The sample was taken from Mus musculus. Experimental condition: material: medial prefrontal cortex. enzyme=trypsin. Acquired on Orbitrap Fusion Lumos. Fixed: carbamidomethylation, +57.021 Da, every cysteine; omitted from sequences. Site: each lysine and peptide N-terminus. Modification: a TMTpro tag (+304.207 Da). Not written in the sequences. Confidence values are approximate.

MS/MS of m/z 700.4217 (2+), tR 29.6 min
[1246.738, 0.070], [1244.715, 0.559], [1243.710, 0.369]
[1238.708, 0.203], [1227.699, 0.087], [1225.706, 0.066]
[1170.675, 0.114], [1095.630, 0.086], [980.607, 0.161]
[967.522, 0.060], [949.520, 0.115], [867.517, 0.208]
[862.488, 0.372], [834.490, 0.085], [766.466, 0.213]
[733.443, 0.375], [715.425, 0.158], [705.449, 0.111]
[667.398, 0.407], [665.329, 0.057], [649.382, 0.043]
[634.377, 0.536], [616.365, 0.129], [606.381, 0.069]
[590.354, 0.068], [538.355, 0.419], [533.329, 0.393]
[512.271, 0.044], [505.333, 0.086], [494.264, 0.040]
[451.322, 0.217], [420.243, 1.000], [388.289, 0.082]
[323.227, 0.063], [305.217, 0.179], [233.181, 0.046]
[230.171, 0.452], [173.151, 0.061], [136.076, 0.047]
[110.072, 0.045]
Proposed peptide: DITVESK
ID confidence: 99%
Alternative assignments: none in contention
Calculated mass: 1398.8215 Da | Share of listed intensity explained: 65% | Bond coverage: 6 of 6 | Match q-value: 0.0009 | Protein: Translin-associated protein X (Tsnax, Q9QZE7) | Measured neutral mass: 1398.829 Da | Residues whose order the peaks leave open: none
Ion assignments: 420.243 b1, 634.377 b3, 538.355 y2, 667.398 y3, 533.329 b2, 733.443 b4, 862.488 b5, 451.322 y1, 766.466 y4, 867.517 y5, 305.217 tag ion, 980.607 y6, 616.365 b3-H2O, 949.520 b6, 705.449 a4, 505.333 a2, 834.490 a5, 606.381 a3, 649.382 y3-H2O